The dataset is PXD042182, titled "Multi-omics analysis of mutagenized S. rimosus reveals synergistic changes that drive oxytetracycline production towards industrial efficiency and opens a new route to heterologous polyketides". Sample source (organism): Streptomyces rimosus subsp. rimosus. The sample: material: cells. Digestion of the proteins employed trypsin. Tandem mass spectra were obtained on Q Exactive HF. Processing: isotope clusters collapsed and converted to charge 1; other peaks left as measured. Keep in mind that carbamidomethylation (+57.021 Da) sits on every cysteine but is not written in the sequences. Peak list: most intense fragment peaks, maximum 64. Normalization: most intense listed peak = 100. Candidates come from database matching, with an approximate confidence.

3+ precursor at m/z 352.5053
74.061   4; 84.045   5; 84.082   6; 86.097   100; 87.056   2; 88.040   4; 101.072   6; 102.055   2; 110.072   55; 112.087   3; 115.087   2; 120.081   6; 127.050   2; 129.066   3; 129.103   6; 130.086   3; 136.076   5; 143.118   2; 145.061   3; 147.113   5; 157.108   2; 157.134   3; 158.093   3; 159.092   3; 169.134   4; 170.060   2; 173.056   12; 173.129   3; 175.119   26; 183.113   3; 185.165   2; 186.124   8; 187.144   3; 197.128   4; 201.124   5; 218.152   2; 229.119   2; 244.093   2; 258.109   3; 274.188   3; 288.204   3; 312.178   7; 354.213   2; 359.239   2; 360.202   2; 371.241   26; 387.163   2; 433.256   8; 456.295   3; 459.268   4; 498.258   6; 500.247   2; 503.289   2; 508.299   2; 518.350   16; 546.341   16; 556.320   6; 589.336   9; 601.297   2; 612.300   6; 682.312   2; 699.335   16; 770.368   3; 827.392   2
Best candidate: IDGASNWHR (very strong)
PTMs: none; Elemental formula: C45H66N16O14; Precursor error: -0.4 ppm; Matched intensity: 59%; Bond coverage: 7 of 8; Species: Streptomyces rimosus
What each peak is:
86.097	Imm-L/I
87.056	Imm-N
88.040	Imm-D
101.072	internal-GA-CO
110.072	Imm-H
112.087	Imm-R-NH3
129.066	internal-GA
145.061	internal-DG-CO
157.108	y1-H2O
158.093	y1-NH3
159.092	Imm-W
173.056	internal-DG
175.119	y1
201.124	a2
229.119	b2
244.093	internal-DGA
312.178	y2
498.258	y3
612.300	y4
682.312	y5-NH3
699.335	y5
770.368	y6
827.392	y7